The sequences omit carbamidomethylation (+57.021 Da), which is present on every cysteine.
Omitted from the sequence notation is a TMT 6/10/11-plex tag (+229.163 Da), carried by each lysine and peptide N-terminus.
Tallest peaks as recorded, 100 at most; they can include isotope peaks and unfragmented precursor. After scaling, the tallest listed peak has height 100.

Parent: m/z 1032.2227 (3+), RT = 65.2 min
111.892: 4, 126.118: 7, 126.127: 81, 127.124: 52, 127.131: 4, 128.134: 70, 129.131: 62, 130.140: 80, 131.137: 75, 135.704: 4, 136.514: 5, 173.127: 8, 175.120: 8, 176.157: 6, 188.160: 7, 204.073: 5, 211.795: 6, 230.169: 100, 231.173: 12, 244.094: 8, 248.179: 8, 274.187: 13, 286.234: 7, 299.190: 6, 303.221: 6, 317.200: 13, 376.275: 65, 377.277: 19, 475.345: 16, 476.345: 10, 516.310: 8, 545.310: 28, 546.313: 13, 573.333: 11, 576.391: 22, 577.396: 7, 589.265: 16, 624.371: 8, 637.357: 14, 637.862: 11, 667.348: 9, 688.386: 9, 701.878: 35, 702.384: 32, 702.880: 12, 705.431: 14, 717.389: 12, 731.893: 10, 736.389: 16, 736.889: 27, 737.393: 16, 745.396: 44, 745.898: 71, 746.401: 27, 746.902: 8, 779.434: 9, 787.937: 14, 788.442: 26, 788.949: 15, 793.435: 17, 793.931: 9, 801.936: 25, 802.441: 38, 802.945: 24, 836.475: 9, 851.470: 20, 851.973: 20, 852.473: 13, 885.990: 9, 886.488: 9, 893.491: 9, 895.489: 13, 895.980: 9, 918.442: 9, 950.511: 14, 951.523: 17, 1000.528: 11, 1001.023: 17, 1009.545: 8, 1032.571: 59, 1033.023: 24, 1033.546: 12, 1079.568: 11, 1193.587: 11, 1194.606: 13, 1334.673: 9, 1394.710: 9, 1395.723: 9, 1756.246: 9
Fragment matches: y(1) at 376.28, y(2) at 475.35, y(3) at 576.39, y(4) at 705.43, y(5) at 836.48, y(6) at 893.49, y(7) at 950.51, y(8) at 1079.57, y(9) at 1193.59, b(1) at 317.20, b(3) at 545.31, b(5)(2+) at 516.31, b(6)(2+) at 573.33, b(7)(2+) at 637.36, b(8)(2+) at 701.88, b(9)(2+) at 745.40, b(10)(2+) at 801.94, b(11)(2+) at 851.47, b(13)(2+) at 951.52, b(9)-18(2+) at 736.39, b(9)-17(2+) at 736.89, b(12)-18(2+) at 885.99, internal EN at 244.09, cleaved tag at 230.17, tag reporter at 126.12, tag reporter at 126.13, tag reporter at 127.12, tag reporter at 127.13, tag reporter at 128.13, tag reporter at 129.13, tag reporter at 130.14, tag reporter at 131.14, cleaved tag 13C at 231.17, y(1) 13C at 377.28, y(2) 13C at 476.35, b(3) 13C at 546.31, y(3) 13C at 577.40, b(7)(2+) 13C at 637.86, b(8)(2+) 13C at 702.38, b(8)(2+) 13C2 at 702.88, b(9)-17(2+) 13C at 737.39, b(9)(2+) 13C at 745.90, b(9)(2+) 13C2 at 746.40, b(9)(2+) 13C3 at 746.90, b(10)(2+) 13C at 802.44, b(10)(2+) 13C2 at 802.95, b(11)(2+) 13C at 851.97, b(11)(2+) 13C2 at 852.47, b(12)-18(2+) 13C at 886.49
Peptide call: SLDKENQESLVSLNEGGMETVK [99%]
Modifications: only the fixed ones; Precursor mass error: -0.3 ppm; Protein: Nestin (Nes, Q6P5H2); Location: 1084-1105; Taxon: Mus musculus; Measured neutral mass: 3093.646 Da; Order not fixed by the main ion series: L2-D3, K4-E5, S12-L13

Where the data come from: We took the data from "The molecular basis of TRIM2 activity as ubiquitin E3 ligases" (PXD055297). Species listed for the study: Homo sapiens and Mus musculus. Recorded for this sample: method: TMT isobaric labelling, high pH reversed-phase fractionation, nanoLC-MS/MS DDA; fraction: fraction 11. Cleaved with trypsin. Spectra were acquired by HCD fragmentation.